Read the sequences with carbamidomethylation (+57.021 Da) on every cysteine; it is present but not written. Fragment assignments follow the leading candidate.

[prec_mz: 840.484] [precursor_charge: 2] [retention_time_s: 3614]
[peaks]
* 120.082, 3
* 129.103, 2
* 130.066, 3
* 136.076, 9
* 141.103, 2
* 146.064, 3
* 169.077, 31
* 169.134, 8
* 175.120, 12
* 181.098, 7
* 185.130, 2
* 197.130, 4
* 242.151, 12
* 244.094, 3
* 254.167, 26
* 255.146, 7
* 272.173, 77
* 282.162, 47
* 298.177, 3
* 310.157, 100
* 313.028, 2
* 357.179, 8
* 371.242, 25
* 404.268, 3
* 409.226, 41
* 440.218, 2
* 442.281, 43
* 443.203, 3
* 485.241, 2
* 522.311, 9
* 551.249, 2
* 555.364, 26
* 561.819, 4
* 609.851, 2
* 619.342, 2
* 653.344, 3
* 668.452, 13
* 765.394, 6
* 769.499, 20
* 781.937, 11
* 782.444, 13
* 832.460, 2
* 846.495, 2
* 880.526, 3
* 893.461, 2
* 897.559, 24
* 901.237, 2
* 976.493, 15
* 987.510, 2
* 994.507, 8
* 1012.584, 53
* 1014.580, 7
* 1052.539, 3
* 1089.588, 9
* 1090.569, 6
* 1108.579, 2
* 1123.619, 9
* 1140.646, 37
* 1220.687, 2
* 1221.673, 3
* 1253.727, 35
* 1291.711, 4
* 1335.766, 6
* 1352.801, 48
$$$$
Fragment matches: 169.134 internal VP-CO; 175.120 y1; 185.130 internal IA; 197.130 internal VP; 242.151 internal LQ; 244.094 internal QD; 255.146 y2-NH3; 272.173 y2; 310.157 b2-H2O; 357.179 internal LQD; 371.242 y3; 409.226 b3-H2O; 442.281 y4; 485.241 internal LQDQ; 522.311 b4-H2O; 555.364 y5; 561.819 y10-H2O++; 668.452 y6; 765.394 b6-H2O; 769.499 y7; 880.526 y8-NH3; 893.461 b7-H2O; 897.559 y8; 994.507 b8-H2O; 1012.584 y9; 1108.579 b9-NH3; 1123.619 y10-NH3; 1140.646 y10; 1220.687 b10-H2O; 1253.727 y11; 1291.711 b11-H2O; 1335.766 y12-NH3; 1352.801 y12
Call: [Acetyl]-VWVLQDQTLIAVPR (confidence 99%)
Modified residues: acetylation on the N-terminus; Elemental formula: C78H126N20O21; Calculated mass: 1678.9406 Da; Explained intensity: 74%; Bonds covered: 12 of 13; Precursor neutral mass: 1678.953 Da; Residues the ladder does not order: V1-W2

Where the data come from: Sample source (organism): Homo sapiens. The digestion used trypsin. Method used for fragmentation: HCD.